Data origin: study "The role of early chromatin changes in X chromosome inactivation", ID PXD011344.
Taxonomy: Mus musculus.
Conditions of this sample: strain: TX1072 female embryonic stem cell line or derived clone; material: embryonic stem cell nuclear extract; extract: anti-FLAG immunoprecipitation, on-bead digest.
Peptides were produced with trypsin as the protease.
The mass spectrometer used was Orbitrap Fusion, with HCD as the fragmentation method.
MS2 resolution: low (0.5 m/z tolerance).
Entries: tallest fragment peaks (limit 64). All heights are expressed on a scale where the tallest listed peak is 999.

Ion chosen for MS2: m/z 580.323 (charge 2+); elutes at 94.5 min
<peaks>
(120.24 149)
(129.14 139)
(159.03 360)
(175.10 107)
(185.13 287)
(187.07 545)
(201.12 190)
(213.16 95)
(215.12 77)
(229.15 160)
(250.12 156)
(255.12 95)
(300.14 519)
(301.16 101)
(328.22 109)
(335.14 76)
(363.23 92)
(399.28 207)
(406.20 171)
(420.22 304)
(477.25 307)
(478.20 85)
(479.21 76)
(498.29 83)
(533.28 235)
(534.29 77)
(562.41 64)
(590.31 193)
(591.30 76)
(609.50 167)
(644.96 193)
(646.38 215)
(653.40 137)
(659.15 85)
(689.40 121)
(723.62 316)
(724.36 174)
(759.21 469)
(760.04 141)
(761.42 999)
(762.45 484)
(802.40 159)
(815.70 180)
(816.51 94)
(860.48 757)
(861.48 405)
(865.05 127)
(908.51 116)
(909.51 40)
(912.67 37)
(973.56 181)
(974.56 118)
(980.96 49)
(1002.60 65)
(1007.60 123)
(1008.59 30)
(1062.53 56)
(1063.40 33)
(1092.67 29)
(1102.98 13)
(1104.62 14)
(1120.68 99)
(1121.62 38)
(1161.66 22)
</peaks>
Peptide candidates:
#1 DALVDIIGICK 0.99
Mods: none; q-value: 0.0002; Source protein: Replication protein A 70 kDa DNA-binding subunit (Rpa1, Q8VEE4)
Interpreted peaks: 129.14: y1-H2O+; 159.03: a2+; 187.07: b2+; 250.12: y2+; 300.14: b3+; 363.23: y3+; 399.28: b4+; 420.22: y4+; 533.28: y5+; 534.29: y5+ iso1; 646.38: y6+; 761.42: y7+; 762.45: y7+ iso1; 860.48: y8+; 861.48: y8+ iso1; 973.56: y9+; 974.56: y9+ iso1